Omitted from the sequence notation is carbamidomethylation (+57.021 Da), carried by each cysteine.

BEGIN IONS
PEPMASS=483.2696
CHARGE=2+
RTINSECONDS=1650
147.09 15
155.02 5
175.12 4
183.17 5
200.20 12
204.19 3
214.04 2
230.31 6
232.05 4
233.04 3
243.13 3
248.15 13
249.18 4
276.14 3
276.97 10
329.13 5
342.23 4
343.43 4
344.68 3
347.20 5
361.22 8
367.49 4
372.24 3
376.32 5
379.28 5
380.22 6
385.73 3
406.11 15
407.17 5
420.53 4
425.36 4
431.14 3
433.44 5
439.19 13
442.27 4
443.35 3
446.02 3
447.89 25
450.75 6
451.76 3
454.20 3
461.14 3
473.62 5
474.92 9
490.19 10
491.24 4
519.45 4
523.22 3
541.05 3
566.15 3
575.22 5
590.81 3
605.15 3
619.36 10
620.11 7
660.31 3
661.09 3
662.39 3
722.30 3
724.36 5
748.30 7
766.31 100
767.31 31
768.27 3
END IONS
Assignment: AKFEELTK
Confidence in the match: almost certain, 99%
PTMs: none
Precursor error: +1.8 ppm
Protein match: Chaperone protein DnaK (dnaK, D6GR87)
Protein positions: 275-282
Measured neutral mass: 964.525 Da
Residues whose order the peaks leave open: none
Fragment assignments: y6 at 766.31, y6 iso1 at 767.31, y7++ at 447.89, y1 at 147.09, y2 at 248.15, b2 at 200.20, y5 at 619.36, y4 at 490.19, y3 at 361.22, b3 at 347.20, b2-NH3 at 183.17, b3-H2O at 329.13, y4 iso1 at 491.24

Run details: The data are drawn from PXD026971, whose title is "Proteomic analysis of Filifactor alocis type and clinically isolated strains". Organism: Filifactor alocis. Experimental condition: material: cells; medium: fastidious anaerobe agar; time: 3 days; extract: tryptic digest (PreOmics iST). The digestion used trypsin. These are HCD spectra acquired on Orbitrap Fusion. Fragments were measured at unit resolution, so match them within 0.5 m/z.